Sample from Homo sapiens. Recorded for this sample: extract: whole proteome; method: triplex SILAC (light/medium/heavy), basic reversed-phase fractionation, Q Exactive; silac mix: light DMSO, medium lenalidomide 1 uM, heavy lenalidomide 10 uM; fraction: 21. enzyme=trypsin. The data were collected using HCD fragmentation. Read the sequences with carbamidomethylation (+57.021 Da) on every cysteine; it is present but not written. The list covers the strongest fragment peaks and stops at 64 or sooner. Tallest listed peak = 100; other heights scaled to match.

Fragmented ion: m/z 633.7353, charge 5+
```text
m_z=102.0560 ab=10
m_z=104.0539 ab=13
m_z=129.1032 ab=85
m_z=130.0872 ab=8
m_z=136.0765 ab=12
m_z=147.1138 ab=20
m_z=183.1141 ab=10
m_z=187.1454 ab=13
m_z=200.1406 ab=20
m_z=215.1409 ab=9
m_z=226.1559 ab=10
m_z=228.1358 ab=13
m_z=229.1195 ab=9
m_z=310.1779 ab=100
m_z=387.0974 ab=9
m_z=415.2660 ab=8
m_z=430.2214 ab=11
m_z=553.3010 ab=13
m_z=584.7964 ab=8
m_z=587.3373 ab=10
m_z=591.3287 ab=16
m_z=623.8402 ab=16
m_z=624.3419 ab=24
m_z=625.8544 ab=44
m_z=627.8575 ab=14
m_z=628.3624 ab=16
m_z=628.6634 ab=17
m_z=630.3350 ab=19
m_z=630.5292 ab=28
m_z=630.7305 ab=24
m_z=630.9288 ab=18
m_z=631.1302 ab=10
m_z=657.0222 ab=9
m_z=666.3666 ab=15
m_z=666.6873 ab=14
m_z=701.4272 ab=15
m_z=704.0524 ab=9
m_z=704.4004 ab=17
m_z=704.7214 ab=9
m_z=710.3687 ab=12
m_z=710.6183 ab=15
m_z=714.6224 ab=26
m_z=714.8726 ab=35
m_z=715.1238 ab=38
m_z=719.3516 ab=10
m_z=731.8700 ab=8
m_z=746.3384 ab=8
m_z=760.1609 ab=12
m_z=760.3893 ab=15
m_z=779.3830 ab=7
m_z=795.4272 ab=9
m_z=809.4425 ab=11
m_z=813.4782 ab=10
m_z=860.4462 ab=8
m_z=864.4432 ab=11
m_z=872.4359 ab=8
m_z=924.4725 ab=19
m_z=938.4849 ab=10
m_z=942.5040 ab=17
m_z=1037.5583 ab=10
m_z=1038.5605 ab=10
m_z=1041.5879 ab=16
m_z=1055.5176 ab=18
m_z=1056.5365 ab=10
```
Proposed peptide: KLETTKKPDNVPKCDEILMEEIKDYK - very likely
Calculated mass: 3163.6145 Da
Mass error: +8.1 ppm
Bond coverage: 12 of 25
Protein match: E3 ubiquitin-protein ligase BRE1A (RNF20, Q5VTR2)
Protein's organism: Homo sapiens
Measured neutral mass: 3163.640 Da
Assignments:
* 102.0560 = imm. E
* 104.0539 = imm. M
* 129.1032 = y1-H2O
* 130.0872 = y1-NH3
* 136.0765 = imm. Y
* 147.1138 = y1
* 310.1779 = y2
* 415.2660 = b7++
* 553.3010 = y4
* 584.7964 = y9++
* 627.8575 = b11++
* 628.3624 = b11++ iso1
* 628.6634 = b16+++
* 630.3350 = precursor-NH3^5
* 666.3666 = b17+++
* 701.4272 = b6
* 704.0524 = b18+++
* 779.3830 = y19+++
* 795.4272 = y6
* 924.4725 = y7
* 942.5040 = b16++
* 1041.5879 = b9
* 1055.5176 = y8